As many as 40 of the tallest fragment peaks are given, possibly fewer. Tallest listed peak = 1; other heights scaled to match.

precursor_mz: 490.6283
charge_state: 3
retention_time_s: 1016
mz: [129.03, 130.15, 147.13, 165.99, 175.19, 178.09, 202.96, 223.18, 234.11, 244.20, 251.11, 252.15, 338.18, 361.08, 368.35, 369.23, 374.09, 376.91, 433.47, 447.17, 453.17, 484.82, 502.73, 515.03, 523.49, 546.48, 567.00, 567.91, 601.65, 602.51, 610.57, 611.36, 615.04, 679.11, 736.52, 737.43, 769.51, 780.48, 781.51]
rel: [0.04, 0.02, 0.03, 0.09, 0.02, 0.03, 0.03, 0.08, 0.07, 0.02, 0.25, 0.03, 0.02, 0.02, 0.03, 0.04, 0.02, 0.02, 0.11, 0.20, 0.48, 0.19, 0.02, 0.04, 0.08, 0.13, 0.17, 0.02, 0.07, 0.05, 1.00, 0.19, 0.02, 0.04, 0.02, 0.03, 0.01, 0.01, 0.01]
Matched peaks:
y1-H2O	129.03
y1	147.13
a2	223.18
y2	244.20
b2	251.11
b3	338.18
y12-H2O^3	447.17
y12^3	453.17
prec-H2O^3	484.82
y9^2	523.49
y10^2	567.00
y11^2	610.57
y12^2	679.11
Best hit: LHSSPPVVRPRPK
Confidence: 0.99
Modified residues: none | Elemental formula: C66H112N22O16 | Theoretical neutral mass: 1468.8627 Da | Share of listed intensity explained: 70% | Bonds covered: 6 of 12 | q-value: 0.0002 | Species: Mus musculus | Residues whose order the peaks leave open: P5-R11

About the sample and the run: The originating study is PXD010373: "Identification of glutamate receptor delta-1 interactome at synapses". Derived from Mus musculus. Conditions of this sample: strain: Swiss; material: brain synaptic membrane fraction; time: postnatal day 15; extract: immunoprecipitation, on-bead tryptic digest. Enzyme used for proteolysis: trypsin. The peptide ions were fragmented by HCD; the mass spectrometer was Orbitrap Fusion Lumos. Fragments were measured at unit resolution, so match them within 0.5 m/z.